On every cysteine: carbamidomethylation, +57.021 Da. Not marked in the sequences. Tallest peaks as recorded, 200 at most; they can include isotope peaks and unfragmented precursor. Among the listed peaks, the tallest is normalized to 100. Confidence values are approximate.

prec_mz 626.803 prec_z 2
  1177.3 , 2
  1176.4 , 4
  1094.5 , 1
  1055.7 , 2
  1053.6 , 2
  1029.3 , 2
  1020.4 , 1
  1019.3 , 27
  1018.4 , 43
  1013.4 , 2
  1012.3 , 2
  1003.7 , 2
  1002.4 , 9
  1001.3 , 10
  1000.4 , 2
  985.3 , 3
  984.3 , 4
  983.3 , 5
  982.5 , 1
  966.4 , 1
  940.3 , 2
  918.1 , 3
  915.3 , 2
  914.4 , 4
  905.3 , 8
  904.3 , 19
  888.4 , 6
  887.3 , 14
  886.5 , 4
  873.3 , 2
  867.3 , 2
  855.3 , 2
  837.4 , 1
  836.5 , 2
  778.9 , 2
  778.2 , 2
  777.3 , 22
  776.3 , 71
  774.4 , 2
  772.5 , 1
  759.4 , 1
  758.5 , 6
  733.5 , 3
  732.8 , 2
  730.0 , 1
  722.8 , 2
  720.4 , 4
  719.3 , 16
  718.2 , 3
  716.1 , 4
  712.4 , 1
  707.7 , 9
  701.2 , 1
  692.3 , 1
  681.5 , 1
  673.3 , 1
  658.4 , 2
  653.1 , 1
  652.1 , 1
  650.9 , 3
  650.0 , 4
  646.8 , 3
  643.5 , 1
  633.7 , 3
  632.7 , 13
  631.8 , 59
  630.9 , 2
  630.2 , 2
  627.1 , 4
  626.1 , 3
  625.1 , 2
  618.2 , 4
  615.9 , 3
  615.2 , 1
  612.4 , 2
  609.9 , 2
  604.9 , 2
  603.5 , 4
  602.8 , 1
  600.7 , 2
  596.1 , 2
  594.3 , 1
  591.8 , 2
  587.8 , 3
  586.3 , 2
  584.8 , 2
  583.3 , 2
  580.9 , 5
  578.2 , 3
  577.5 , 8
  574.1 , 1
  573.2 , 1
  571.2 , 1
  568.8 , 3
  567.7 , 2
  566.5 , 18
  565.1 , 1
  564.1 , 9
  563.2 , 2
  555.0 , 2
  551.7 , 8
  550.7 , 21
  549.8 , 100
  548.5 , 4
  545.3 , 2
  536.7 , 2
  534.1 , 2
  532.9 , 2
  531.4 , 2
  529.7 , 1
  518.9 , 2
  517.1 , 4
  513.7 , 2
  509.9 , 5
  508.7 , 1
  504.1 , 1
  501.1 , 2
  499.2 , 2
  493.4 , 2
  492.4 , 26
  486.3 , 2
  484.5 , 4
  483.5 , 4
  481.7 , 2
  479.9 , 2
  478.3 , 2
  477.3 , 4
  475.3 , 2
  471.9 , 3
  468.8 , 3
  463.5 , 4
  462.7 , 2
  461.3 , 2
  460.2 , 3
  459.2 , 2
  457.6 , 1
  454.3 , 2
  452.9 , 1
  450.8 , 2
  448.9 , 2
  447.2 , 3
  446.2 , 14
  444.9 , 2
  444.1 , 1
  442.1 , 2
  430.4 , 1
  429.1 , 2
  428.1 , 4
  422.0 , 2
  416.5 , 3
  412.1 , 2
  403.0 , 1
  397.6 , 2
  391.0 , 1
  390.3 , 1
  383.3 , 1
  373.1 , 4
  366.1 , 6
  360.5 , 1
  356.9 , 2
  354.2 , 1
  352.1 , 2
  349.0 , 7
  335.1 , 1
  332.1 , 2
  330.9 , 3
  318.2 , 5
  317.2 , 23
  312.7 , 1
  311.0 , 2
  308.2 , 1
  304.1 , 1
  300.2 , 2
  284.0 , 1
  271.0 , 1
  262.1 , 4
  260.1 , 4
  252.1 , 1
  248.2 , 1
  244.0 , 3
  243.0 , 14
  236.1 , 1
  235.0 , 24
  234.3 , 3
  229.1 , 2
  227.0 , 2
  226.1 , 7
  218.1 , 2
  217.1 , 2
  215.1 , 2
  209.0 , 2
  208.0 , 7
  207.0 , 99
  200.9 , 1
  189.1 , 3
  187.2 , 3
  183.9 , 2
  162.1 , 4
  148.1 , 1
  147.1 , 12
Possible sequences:
1. SFNQGSWEGLK (0.99)
Theoretical neutral mass: 1251.5884 Da; Backbone bonds with an ion: 8 of 10; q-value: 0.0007; Species: Filifactor alocis
Marked peaks: y1 147.1, y2 260.1, y3 317.2, y4 446.2, y6 719.3, y7 776.3, y8 904.3, y9 1018.4, b2 235.0, b3 349.0, b4 477.3, y2-NH3 243.0, y8-H2O 886.5, y8-NH3 887.3, y9-NH3 1001.3, b2-H2O 217.1, b4-NH3 460.2, b5-NH3 517.1, a2 207.0, y4 M+1 447.2, b4 M+1 478.3, y6 M+1 720.4, y7 M+1 777.3, y8-NH3 M+1 888.4, y8 M+1 905.3, y9 M+1 1019.3

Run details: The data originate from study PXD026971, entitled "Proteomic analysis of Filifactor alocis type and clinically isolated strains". The origin of the sample is Filifactor alocis. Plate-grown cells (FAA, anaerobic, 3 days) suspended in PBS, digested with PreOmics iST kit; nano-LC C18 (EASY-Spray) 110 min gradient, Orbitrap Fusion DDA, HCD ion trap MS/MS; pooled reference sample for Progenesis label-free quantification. Conditions of this sample: material: cells; medium: fastidious anaerobe agar; time: 3 days; extract: tryptic digest (PreOmics iST). Peptides were generated by digestion with trypsin. Which instrument and fragmentation? Orbitrap Fusion and HCD. Low-resolution MS/MS; allow 0.5 m/z on fragment masses.